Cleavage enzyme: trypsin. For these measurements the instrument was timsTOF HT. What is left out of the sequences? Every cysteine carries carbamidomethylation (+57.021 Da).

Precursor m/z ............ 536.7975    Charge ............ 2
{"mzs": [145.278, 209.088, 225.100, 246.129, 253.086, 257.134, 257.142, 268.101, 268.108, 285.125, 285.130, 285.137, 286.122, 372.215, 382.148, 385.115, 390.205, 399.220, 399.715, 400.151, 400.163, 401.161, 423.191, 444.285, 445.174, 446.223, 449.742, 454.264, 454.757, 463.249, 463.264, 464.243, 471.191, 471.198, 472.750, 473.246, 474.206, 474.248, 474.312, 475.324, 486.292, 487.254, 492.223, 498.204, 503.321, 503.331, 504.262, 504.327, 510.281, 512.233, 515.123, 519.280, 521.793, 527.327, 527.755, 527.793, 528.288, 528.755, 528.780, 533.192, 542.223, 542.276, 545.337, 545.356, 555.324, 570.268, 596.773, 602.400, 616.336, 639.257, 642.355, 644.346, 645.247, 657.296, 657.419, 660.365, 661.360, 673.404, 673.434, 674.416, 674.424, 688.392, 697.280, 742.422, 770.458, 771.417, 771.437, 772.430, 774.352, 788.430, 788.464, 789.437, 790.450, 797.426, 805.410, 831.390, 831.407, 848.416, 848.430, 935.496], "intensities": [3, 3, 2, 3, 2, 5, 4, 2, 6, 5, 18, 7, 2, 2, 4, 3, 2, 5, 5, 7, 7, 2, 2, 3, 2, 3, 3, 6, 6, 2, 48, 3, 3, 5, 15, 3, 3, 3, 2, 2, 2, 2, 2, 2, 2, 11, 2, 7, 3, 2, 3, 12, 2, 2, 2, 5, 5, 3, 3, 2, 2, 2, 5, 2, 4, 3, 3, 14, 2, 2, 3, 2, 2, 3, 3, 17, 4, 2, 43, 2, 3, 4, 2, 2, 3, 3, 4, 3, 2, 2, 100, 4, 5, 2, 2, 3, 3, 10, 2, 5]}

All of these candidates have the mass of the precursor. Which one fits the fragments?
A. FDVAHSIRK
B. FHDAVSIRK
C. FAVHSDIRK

Chosen: B (FHDAVSIRK).

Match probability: 99%
Matched peaks:
* 257.142 = a2
* 285.137 = b2
* 382.148 = b3-H2O
* 400.163 = b3
* 454.264 = y8-H2O 2+
* 454.757 = y8-NH3 2+
* 463.264 = y8 2+
* 471.198 = b4
* 503.331 = y4
* 527.793 = parent-H2O 2+
* 528.288 = parent-NH3 2+
* 542.276 = a5
* 570.268 = b5
* 602.400 = y5
* 657.296 = b6
* 673.434 = y6
* 770.458 = y7-H2O
* 771.437 = y7-NH3
* 788.464 = y7